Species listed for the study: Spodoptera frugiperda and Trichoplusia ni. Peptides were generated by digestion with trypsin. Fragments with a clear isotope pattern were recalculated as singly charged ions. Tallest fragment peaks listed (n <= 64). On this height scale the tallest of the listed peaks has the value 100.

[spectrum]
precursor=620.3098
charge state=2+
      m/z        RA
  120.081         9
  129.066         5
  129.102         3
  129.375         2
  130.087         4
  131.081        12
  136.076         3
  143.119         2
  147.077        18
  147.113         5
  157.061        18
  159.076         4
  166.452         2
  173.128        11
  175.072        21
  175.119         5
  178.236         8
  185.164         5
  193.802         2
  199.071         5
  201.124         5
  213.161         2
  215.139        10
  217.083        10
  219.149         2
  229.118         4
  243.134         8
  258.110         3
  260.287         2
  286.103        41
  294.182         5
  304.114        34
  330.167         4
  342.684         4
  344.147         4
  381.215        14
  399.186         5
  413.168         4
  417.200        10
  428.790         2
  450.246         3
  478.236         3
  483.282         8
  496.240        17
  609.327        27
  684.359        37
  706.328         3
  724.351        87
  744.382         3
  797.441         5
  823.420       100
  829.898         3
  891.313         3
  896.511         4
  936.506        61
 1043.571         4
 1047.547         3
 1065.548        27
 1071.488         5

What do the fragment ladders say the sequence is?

Taking the precursor at m/z 620.3098 with its charge of 2+, we get a neutral mass of 1238.605 Da.

y series, C-terminal end first, starting from the mass of water plus a proton (19.018):
y1 147.113: +128.095 = K
y2 294.182: +147.069 = F
y3 381.215: +87.033 = S
y4 496.240: +115.025 = D
y5 609.327: +113.087 = L/I
y6 724.351: +115.024 = D
y7 823.420: +99.069 = V
y8 936.506: +113.086 = L/I
y9 1065.548: +129.042 = E
Mass difference, last y ion to MH+: 174.06 = maybe S + S

b ladder (N-terminus first), start = proton (1.007):
b2 175.072: +174.065 = maybe S + S
b3 304.114: +129.042 = E
b4 417.200: +113.086 = L/I
b? 744.382: +327.182 = an open gap

Together the steps give [gap 174.065]ELVDLDSFK, with each open stretch written as its mass. Read L as L or I.

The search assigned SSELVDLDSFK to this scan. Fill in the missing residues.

174.065: SS, 174.064 by calculation
Whole peptide: calculated 1238.603 Da, measured 1238.605.

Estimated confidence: 99%
Interpreted peaks:
- imm(F), 120.081
- y1-H2O, 129.102
- y1-NH3, 130.087
- a2, 147.077
- y1, 147.113
- b2-H2O, 157.061
- b2, 175.072
- int LV-CO, 185.164
- int SE-H2O, 199.071
- int DL-CO, 201.124
- int LV, 213.161
- int EL-CO, 215.139
- int SE, 217.083
- int DL, 229.118
- int EL, 243.134
- b3-H2O, 286.103
- y2, 294.182
- b3, 304.114
- int SEL, 330.167
- int DLD, 344.147
- y3, 381.215
- b4-H2O, 399.186
- b4, 417.200
- y4-H2O, 478.236
- y4, 496.240
- y5, 609.327
- y6, 724.351
- b7, 744.382
- y7, 823.420
- y8, 936.506
- y9-H2O, 1047.547
- y9, 1065.548